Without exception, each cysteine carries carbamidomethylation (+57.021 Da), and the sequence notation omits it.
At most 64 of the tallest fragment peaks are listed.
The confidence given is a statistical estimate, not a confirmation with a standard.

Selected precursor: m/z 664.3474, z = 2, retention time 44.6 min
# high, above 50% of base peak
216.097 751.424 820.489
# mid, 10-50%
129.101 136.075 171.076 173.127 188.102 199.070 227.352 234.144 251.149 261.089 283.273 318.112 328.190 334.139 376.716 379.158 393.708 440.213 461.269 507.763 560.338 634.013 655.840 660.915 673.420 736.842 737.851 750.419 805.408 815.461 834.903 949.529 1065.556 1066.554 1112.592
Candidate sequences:
  TNYEFLVQVSK, probability 0.99
Mods: none
Elemental formula: C61H94N14O19
Calculated mass: 1326.6820 Da
Backbone bonds with an ion: 7 of 10
Source protein: Transcription termination factor Rho (rho, I7G6F1)
Location: 666-676
Species: Mycolicibacterium smegmatis
Measured neutral mass: 1326.680 Da
Residues the ladder does not order: T1-N2, Q8-V9, S10-K11
Fragment annotation:
* 234.144 = y2
* 461.269 = y4
* 560.338 = y5
* 673.420 = y6
* 820.489 = y7
* 949.529 = y8
* 1112.592 = y9
* 216.097 = b2
* 379.158 = b3
* 129.101 = y1-H2O
* 199.070 = b2-NH3
* 188.102 = a2
* 136.075 = Y immonium

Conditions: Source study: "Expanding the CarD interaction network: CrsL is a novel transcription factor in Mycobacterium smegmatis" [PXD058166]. Organism of origin: Mycolicibacterium smegmatis. The sample: material: cells; genotype: CarD-FLAG; treatment: anhydrotetracycline induction; dose: 1 ng/mL anhydrotetracycline; time: stationary phase (24 h); medium: Middlebrook 7H9 with 0.2% glycerol and 0.05% Tween 80; extract: anti-FLAG immunoprecipitation eluate. Proteolysis: trypsin. The spectra come from Orbitrap Fusion Lumos, and fragmentation was by HCD.